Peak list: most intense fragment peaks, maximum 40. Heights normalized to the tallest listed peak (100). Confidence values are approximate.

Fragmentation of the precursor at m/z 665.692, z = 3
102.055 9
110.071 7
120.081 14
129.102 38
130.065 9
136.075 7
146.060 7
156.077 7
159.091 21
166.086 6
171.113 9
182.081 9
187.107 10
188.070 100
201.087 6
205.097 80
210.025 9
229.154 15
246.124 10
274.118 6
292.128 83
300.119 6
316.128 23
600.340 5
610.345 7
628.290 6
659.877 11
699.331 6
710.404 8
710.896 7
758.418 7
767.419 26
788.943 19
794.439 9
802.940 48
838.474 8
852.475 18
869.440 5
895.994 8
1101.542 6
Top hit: KLETGAPRPPATVTNAVSW (confidence 90%)
PTMs: none | Calculated mass: 1994.0585 Da | Share of listed intensity explained: 53% | Bond coverage: 8 of 18 | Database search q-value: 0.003 | Protein: AP-1 complex subunit mu-1 (AP1M1, Q9BXS5) | Taxon: Homo sapiens | Measured neutral mass: 1994.054 Da | Cleavage: one end was not made by the enzyme | Residues whose order the peaks leave open: K1-A6, P7-T12
Peaks accounted for:
102.055 9 immonium E
110.071 7 none
120.081 14 none
129.102 38 none
130.065 9 none
136.075 7 none
146.060 7 none
156.077 7 none
159.091 21 immonium W
166.086 6 none
171.113 9 internal AV
182.081 9 none
187.107 10 internal VS
188.070 100 none
201.087 6 none
205.097 80 y1
210.025 9 none
229.154 15 none
246.124 10 none
274.118 6 y2-18
292.128 83 y2
300.119 6 none
316.128 23 none
600.340 5 b6
610.345 7 b12^2+
628.290 6 none
659.877 11 b13^2+
699.331 6 none
710.404 8 b14^2+
710.896 7 none
758.418 7 b15-18^2+
767.419 26 b15^2+
788.943 19 none
794.439 9 b16-17^2+
802.940 48 b16^2+
838.474 8 none
852.475 18 b17^2+
869.440 5 none
895.994 8 b18^2+
1101.542 6 none

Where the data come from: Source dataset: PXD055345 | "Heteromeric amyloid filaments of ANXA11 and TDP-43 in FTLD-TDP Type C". Species: Homo sapiens. Conditions of this sample: material: prefrontal cortex, sarkosyl-insoluble filament extract; clinical group: FTLD-TDP type C; extract: sarkosyl-insoluble, chymotrypsin digest; fraction: 1. Protein cleavage by chymotrypsin. Setup: Q Exactive Plus, HCD.